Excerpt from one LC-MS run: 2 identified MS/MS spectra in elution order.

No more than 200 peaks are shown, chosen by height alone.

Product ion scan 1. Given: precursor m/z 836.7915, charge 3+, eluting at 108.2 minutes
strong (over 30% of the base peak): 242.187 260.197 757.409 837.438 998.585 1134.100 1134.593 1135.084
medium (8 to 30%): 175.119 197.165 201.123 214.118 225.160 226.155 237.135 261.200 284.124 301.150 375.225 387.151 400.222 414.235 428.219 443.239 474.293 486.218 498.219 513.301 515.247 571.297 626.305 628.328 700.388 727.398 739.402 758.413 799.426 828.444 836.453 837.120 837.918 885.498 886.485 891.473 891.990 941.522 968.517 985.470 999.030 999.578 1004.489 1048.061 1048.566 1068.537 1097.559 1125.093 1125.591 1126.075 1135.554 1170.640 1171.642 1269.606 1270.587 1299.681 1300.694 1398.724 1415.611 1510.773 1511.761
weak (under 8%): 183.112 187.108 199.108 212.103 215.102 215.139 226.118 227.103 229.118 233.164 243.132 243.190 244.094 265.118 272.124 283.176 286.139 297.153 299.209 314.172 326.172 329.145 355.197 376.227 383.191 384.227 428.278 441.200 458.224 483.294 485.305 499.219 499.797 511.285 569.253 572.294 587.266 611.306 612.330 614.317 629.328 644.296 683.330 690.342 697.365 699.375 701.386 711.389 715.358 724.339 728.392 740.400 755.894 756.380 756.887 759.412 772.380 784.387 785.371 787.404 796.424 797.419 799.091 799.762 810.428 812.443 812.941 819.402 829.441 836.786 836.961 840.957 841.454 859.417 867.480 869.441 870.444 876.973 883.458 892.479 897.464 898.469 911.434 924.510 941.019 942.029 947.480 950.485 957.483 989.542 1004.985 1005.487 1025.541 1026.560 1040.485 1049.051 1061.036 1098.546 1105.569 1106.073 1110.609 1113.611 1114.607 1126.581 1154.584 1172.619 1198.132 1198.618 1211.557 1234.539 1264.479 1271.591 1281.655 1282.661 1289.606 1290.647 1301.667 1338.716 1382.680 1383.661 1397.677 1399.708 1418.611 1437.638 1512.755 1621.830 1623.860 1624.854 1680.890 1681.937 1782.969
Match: IKGDVDVTGPKVEGDLKGPEVDLK
Assignment confidence: 0.99
Runners-up: none
Explained intensity: 65%
Cleavages seen: 20 of 23
Source protein: Neuroblast differentiation-associated protein AHNAK (AHNAK, Q09666)
Annotated peaks: VT-H2O internal 183.112; DV-CO internal 187.108; b4-NH3 2+ 199.108; VT internal 201.123; DV internal 215.102; b2-NH3 225.160; PK internal 226.155; PE internal 227.103; VE internal 229.118; b2 242.187; b2 isotope 243.190; y2 260.197; y2 isotope 261.200; GDV internal 272.124; GPK internal 283.176; GPE internal 284.124; VEG internal 286.139; b3 299.209; KGD internal 301.150; VDV internal 314.172; PEV internal 326.172; b7-H2O 2+ 355.197; y3 375.225; y3 isotope 376.227; GPEV internal 383.191; TGPK internal 384.227; GDVD internal 387.151; KGDV internal 400.222; b4 414.235; PEVD internal 441.200; b9 2+ 443.239; y4 474.293; a5 485.305; y9 2+ 499.797; PKVEG internal 511.285; b5 513.301; b6-NH3 611.306; b6 628.328; b6 isotope 629.328; y6 700.388; y6 isotope 701.386; b7 727.398; y7-H2O 739.402; y7-H2O isotope 740.400; b15 2+ 755.894; y7 757.409; y7 isotope 758.413; y7 2nd isotope 759.412; y23 3+ 799.091; y23 3+ isotope 799.426; y23 3+ 2nd isotope 799.762; b8-H2O 810.428; b16 2+ 812.443; b16 2+ isotope 812.941; b8 828.444; b8 isotope 829.441; p 3+ 836.786; p 3+ isotope 837.120; y16 2+ 840.957; y16 2+ isotope 841.454; y8-H2O 867.480; y8 885.498; y17 2+ 891.473; y18 2+ 941.019; y18 2+ isotope 941.522; y18 2+ 2nd isotope 942.029; y19-H2O 2+ 989.542; y9 998.585; y20 2+ 1048.061; y20 2+ isotope 1048.566; y21 2+ 1105.569; y21 2+ isotope 1106.073; b11 1110.609; y10 1113.611; y10 isotope 1114.607; b22 2+ 1125.093; b22 2+ isotope 1125.591; y22 2+ 1134.100; y22 2+ isotope 1134.593; y22 2+ 2nd isotope 1135.084; y11 1170.640; y11 isotope 1171.642; b23-H2O 2+ 1172.619; y23 2+ 1198.132; y12-H2O 1281.655; y12-H2O isotope 1282.661; y12 1299.681; y12 isotope 1300.694; b13 1338.716; y13 1398.724; b15 1510.773; b16 1623.860; b16 isotope 1624.854; y16 1680.890

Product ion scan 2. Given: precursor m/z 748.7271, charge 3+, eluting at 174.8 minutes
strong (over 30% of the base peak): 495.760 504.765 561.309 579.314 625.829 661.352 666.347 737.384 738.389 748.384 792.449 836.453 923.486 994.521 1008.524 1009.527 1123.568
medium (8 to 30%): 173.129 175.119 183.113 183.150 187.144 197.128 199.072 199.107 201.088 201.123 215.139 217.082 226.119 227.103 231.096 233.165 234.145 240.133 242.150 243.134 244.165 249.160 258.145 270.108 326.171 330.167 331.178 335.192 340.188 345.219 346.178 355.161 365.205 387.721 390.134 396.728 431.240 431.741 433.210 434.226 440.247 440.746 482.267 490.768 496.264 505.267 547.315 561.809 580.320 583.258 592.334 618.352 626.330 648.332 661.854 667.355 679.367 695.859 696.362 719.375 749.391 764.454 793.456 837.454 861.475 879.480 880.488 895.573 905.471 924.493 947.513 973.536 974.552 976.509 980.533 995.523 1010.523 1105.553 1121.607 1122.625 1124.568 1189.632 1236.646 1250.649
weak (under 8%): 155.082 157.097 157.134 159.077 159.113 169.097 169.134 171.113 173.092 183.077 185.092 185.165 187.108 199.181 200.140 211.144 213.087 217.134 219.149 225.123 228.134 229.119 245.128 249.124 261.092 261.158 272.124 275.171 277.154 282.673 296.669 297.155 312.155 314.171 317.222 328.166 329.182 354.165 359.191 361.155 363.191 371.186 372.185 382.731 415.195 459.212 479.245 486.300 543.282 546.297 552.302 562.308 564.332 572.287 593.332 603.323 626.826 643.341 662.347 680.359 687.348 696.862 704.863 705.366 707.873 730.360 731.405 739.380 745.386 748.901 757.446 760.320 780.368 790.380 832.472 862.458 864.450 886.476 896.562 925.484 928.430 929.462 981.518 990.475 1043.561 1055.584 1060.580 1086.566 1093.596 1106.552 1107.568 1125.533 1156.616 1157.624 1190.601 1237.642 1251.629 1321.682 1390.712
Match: RAHGGISLSELEASVASPFTSK
Assignment confidence: 0.99
Runners-up: none
Explained intensity: 70%
Cleavages seen: 16 of 21
Source protein: Polyamine-transporting ATPase 13A3 (ATP13A3, Q9H7F0)
Annotated peaks: SP-CO internal 157.097; AS internal 159.077; SV-CO internal 159.113; SV-H2O internal 169.097; GI internal 171.113; EA-CO internal 173.092; IS-CO internal 173.129; EA-H2O internal 183.077; IS-H2O internal 183.113; SP internal 185.092; SV internal 187.108; SE-H2O internal 199.072; EA internal 201.088; IS internal 201.123; EL-CO internal 215.139; SE internal 217.082; PF-CO internal 217.134; EL-H2O internal 225.123; GGI internal 228.134; y2 234.145; GIS-H2O internal 240.133; EL internal 243.134; PF internal 245.128; FT internal 249.124; GIS internal 258.145; b6 2+ 296.669; LSE-H2O internal 312.155; LEA internal 314.171; PFT-H2O internal 328.166; ASVA internal 329.182; LSE internal 330.167; b7-H2O 2+ 331.178; y3 335.192; b7 2+ 340.188; PFT internal 346.178; b3 365.205; b8-H2O 2+ 387.721; b8 2+ 396.728; b9-H2O 2+ 431.240; b9-H2O 2+ isotope 431.741; SPFT internal 433.210; b9 2+ 440.247; b9 2+ isotope 440.746; SELE internal 459.212; b5 479.245; b10-H2O 2+ 495.760; b10-H2O 2+ isotope 496.264; b10 2+ 504.765; b10 2+ isotope 505.267; b11-H2O 2+ 552.302; b11 2+ 561.309; b11 2+ isotope 561.809; b11 2+ 2nd isotope 562.308; y5 579.314; y5 isotope 580.320; b6 592.334; b12 2+ 625.829; b12 2+ isotope 626.330; b12 2+ 2nd isotope 626.826; y6-H2O 648.332; b13 2+ 661.352; b13 2+ isotope 661.854; y6 666.347; y6 isotope 667.355; b7 679.367; b14-H2O 2+ 695.859; b14-H2O 2+ isotope 696.362; b14-H2O 2+ 2nd isotope 696.862; b14 2+ 704.863; b14 2+ isotope 705.366; y7-H2O 719.375; y7 737.384; y7 isotope 738.389; b15-H2O 2+ 745.386; a8 764.454; b8 792.449; b8 isotope 793.456; y8 836.453; y8 isotope 837.454; b9-H2O 861.475; b9-NH3 862.458; b9 879.480; b9 isotope 880.488; y9-H2O 905.471; y9 923.486; y9 isotope 924.493; y10-H2O 976.509; a10 980.533; y10 994.521; y10 isotope 995.523; b10 1008.524; b10 isotope 1009.527; b10 2nd isotope 1010.523; y11-H2O 1105.553; y11-H2O isotope 1106.552; b11 1121.607; y11 1123.568; y11 isotope 1124.568; y12 1236.646; y12 isotope 1237.642; b12 1250.649; b13 1321.682; b14-H2O 1390.712

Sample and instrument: Sample species: Homo sapiens. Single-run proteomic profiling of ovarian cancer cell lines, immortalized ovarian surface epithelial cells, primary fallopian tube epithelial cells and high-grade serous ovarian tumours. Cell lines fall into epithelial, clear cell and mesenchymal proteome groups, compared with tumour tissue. Sample details: material: cell line; strain: OVCAR5. Digestion of the proteins employed trypsin. Fragmentation by HCD.